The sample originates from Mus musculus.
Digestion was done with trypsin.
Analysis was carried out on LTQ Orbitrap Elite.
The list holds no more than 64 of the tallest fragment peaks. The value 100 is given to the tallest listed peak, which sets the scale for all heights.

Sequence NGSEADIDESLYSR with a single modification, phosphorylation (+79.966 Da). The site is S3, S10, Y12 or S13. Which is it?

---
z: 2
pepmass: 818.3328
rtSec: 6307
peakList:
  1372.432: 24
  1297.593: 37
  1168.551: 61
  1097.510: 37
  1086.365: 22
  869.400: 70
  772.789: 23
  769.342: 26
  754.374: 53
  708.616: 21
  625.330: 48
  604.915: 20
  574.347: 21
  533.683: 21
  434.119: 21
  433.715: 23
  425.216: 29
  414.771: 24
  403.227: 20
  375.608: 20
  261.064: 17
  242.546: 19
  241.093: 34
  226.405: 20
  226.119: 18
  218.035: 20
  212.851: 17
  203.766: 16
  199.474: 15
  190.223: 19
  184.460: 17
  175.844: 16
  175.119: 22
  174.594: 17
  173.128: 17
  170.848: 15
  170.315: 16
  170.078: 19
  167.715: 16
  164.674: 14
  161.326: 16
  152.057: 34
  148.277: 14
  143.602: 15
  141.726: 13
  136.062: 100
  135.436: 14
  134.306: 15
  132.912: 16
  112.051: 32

The peptide is NGS(+79.97)EADIDESLYSR; the site is S3. The assignment to S3 agrees with y6 at 754.374, y7 at 869.400 and y10 at 1168.551, while the assignment to S10 does not. There is a fit between y6 at 754.374, y7 at 869.400 and y10 at 1168.551 and S3, and none between y6 at 754.374, y7 at 869.400 and y10 at 1168.551 and Y12. Ion(s) y6 at 754.374, y7 at 869.400 and y10 at 1168.551: match for S3, no match for S13.

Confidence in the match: 0.99
Annotation: y1 = 175.12, b3-H3PO4 = 241.09, y3 = 425.22, y5 = 625.33, y6 = 754.37, prec-H3PO4++ = 769.34, y7 = 869.40, y9 = 1097.51, y10 = 1168.55, y11 = 1297.59